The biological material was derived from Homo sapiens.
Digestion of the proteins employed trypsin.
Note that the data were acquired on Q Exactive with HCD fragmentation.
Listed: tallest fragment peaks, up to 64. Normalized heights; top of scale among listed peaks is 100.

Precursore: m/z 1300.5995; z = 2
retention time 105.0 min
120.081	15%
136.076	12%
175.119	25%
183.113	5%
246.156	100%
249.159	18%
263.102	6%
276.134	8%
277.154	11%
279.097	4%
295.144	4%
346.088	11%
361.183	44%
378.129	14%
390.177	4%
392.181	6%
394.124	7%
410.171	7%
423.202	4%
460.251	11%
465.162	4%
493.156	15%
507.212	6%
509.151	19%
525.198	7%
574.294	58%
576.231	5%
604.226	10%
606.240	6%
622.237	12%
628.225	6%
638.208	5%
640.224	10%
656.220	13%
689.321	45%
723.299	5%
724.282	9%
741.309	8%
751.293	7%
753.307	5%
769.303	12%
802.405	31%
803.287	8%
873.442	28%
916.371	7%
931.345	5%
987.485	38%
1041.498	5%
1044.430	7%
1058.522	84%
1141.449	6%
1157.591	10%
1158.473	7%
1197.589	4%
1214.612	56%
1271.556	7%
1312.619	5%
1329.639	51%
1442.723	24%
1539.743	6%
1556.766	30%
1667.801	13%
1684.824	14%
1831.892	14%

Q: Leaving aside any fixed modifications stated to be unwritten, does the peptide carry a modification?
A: No.

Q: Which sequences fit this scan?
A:
1. IYDDDFFQNLDGVANALDNVDAR, 0.99

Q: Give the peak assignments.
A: {"imm F": 120.081, "imm Y": 136.076, "y1": 175.119, "y2": 246.156, "a2": 249.159, "internal-DF": 263.102, "internal-FQ": 276.134, "b2": 277.154, "internal-YD": 279.097, "internal-FF": 295.144, "internal-DDD": 346.088, "y3": 361.183, "internal-DDF": 378.129, "internal-FQN": 390.177, "b3": 392.181, "internal-YDD": 394.124, "internal-DFF": 410.171, "internal-FFQ": 423.202, "y4": 460.251, "internal-DDDF": 493.156, "b4": 507.212, "internal-YDDD": 509.151, "internal-DDFF": 525.198, "y5": 574.294, "b5-H2O": 604.226, "b5": 622.237, "y6": 689.321, "a6": 741.309, "b6-H2O": 751.293, "b6": 769.303, "y7": 802.405, "y8": 873.442, "b7": 916.371, "y9": 987.485, "y10-NH3": 1041.498, "b8": 1044.430, "y10": 1058.522, "b9-NH3": 1141.449, "y11": 1157.591, "b9": 1158.473, "y12-NH3": 1197.589, "y12": 1214.612, "b10": 1271.556, "y13-NH3": 1312.619, "y13": 1329.639, "y14": 1442.723, "y15-NH3": 1539.743, "y15": 1556.766, "y16-NH3": 1667.801, "y16": 1684.824, "y17": 1831.892}